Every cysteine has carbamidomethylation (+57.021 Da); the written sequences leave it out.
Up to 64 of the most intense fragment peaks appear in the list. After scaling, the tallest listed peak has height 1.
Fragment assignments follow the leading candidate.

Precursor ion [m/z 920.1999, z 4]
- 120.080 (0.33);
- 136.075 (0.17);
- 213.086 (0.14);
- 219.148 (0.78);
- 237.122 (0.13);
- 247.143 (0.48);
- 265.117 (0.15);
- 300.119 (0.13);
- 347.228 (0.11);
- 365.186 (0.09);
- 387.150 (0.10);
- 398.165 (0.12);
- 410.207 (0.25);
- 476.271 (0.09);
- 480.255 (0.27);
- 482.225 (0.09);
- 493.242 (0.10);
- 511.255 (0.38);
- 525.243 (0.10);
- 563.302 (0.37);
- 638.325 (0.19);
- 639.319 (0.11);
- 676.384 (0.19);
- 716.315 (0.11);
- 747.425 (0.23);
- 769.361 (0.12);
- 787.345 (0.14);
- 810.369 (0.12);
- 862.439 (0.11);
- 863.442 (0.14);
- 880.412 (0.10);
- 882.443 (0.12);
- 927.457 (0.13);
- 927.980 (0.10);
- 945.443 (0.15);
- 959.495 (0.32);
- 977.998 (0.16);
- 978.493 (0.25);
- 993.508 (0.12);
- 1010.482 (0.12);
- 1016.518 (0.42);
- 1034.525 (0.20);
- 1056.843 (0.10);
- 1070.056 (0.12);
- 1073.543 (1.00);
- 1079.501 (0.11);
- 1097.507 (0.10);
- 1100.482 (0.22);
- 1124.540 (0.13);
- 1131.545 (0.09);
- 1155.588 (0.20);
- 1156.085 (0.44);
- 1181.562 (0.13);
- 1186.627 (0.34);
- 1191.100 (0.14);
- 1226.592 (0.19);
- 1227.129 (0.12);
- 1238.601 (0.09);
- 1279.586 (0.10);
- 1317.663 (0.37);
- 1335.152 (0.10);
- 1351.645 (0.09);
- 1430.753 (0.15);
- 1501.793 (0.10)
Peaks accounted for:
347.228  y(3)+ +TVK
476.271  y(4)+ +E
563.302  y(5)+ +S
676.384  y(6)+ +I
747.425  y(7)+ +A
862.439  y(8)+ +D
959.495  y(9)+ +P
480.255  y(9)++
1016.518  y(10)+ +G
1073.543  y(11)+ +G
1186.627  y(12)+ +I
1317.663  y(13)+ +M
1430.753  y(14)+ +I
1501.793  y(15)+ +A
863.442  y(17)++ +SH
977.998  y(20)++ +TGA
1034.525  y(21)++ +I
1070.056  y(22)++ +A
1155.588  y(24)++ +GN
1191.100  y(25)++ +A
247.143  b(2)+ +FV
410.207  b(3)+ +Y
511.255  b(4)+ +T
810.369  b(7)+ +PSD
1010.482  b(9)+ +SL
1097.507  b(10)+ +S
1124.540  b(23)++
493.242  b(4)-H2O+
1079.501  b(10)-H2O+
1279.586  b(12)-H2O+
1351.645  b(28)-NH3++
219.148  a(2)+
213.086  int PD
237.122  int YT-CO
265.117  int YT
300.119  int PSD
387.150  int PSDS
120.080  immonium F
136.075  immonium Y
978.493  y(20)++ isotope
1156.085  y(24)++ isotope
Peptide: FVYTPSDSLSEAAGNAITGASHAIMIGGPDAISETVK (prob. 0.99)
Elemental formula: C160H253N41O56S | Calculated mass: 3676.7931 Da | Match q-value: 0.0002 | Source protein: Methanogen extracellular protein (TIGR04279 family) (MMP0369, Q6M0A2) | Order not shown by the fragments: F1-V2, P5-D7, S8-L9, E11-A12, G14-N15, T18-A20, S21-H22, T35-K37

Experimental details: Species: Methanococcus maripaludis. Conditions of this sample: material: Strep-Tactin affinity-purified protein complexes. Proteins were proteolysed with trypsin. Instrument = Orbitrap Fusion Lumos.